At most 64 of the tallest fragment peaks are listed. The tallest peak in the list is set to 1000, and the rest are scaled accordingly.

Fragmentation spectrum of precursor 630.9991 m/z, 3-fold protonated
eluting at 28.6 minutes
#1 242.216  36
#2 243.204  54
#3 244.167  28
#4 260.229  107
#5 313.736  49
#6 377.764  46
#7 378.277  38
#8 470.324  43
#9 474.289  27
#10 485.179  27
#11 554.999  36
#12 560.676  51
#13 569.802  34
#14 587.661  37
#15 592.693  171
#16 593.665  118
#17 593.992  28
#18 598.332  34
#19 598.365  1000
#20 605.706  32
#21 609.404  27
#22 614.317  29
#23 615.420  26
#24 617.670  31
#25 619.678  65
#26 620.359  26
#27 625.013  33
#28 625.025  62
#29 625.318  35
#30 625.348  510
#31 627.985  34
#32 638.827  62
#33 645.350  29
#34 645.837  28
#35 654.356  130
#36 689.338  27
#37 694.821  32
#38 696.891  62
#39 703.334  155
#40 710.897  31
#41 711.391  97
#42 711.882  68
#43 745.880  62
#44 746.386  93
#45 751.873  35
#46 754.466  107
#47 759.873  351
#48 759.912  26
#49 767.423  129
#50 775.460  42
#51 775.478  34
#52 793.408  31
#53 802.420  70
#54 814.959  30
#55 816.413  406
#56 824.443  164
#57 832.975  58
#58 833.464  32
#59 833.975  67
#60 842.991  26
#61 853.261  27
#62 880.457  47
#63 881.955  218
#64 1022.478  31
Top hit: KDIIRQPS(ph)EEEIIKL (0.95)
Mods: phosphorylation on S8
Formula: C80H140N21O29P
Monoisotopic mass: 1889.9863 Da
Precursor mass error: -5.7 ppm
Intensity explained: 58%
Protein: Astrocytic phosphoprotein PEA-15 (PEA15, Q15121)
Residues: 109-123
Order taken from the database: R5-Q6, P7-E10
Peak identities: 598.332 parent-H3PO4^3; 598.365 y5-NH3; 615.420 y5; 625.013 parent-H2O^3; 625.318 parent-NH3^3; 638.827 b10^2; 654.356 b11-H3PO4^2; 694.821 b11-NH3^2; 703.334 b11^2; 710.897 b12-H3PO4^2; 711.391 y11^2; 711.882 y11^2 13C; 754.466 b6; 759.873 b12^2; 767.423 b13-H3PO4^2; 775.460 y13-H3PO4^2; 816.413 b13^2; 824.443 y13^2; 832.975 y14-H3PO4^2; 833.464 y14-H3PO4^2 13C; 880.457 b14^2; 881.955 y14^2; 1022.478 y8-H2O

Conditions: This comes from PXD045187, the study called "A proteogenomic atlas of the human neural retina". Source species: Homo sapiens. The sample: material: neural retina; clinical group: healthy (no visual impairment). Enzymatic digestion was performed using chymotrypsin. Mass spectrometer used: timsTOF Pro 2.